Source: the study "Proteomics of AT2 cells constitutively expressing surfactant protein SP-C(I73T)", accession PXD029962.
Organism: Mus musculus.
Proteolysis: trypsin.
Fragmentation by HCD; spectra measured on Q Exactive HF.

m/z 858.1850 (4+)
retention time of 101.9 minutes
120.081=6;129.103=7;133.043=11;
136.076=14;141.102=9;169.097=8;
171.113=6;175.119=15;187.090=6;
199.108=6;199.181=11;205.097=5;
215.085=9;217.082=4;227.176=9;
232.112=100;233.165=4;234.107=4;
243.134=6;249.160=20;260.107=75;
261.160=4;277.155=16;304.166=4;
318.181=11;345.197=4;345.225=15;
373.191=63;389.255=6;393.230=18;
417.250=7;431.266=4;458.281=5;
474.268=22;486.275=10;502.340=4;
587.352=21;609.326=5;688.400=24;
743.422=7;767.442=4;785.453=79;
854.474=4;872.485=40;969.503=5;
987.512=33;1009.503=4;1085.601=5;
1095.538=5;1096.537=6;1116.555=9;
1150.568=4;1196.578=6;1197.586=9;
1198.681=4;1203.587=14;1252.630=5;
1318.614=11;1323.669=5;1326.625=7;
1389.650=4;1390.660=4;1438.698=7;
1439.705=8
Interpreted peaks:
232.112 a2
785.453 y7
260.107 b2
373.191 b3
872.485 y8
987.512 y9
688.400 y6
474.268 y4
587.352 y5
393.230 y7++
345.225 y3
175.119 y1
1203.587 y11
318.181 internal IFG
199.181 internal LI-CO
133.043 a1
1318.614 y12
486.275 b4
227.176 internal LI
1116.555 y10
417.250 internal IFGV
171.113 internal AV
199.108 internal PT
243.134 internal IE
120.081 imm. F
609.326 b16+++
458.281 a4
969.503 y9-H2O
205.097 internal FG
261.160 internal IF
1390.660 y27-NH3++
1389.650 y13
345.197 a3
304.166 internal FGV
431.266 internal LIFG
767.442 y7-H2O
233.165 internal IF-CO
217.082 internal SE
854.474 y8-H2O
Matches:
1. C[Carbamidomethyl]VLIFGVPSRVPKDEQGSAADSEDSPTIEAVR (very strong)
Mods: carbamidomethylation on C1 | Monoisotopic mass: 3428.6882 Da | Precursor error: +6.6 ppm | Explained intensity: 79% | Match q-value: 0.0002 | Protein: Delta-aminolevulinic acid dehydratase (Alad, P10518) | Residues: 75-106 | Organism: Mus musculus | Order not fixed by the main ion series: C1-V2, F5-Q16, G17-A19, A30-V31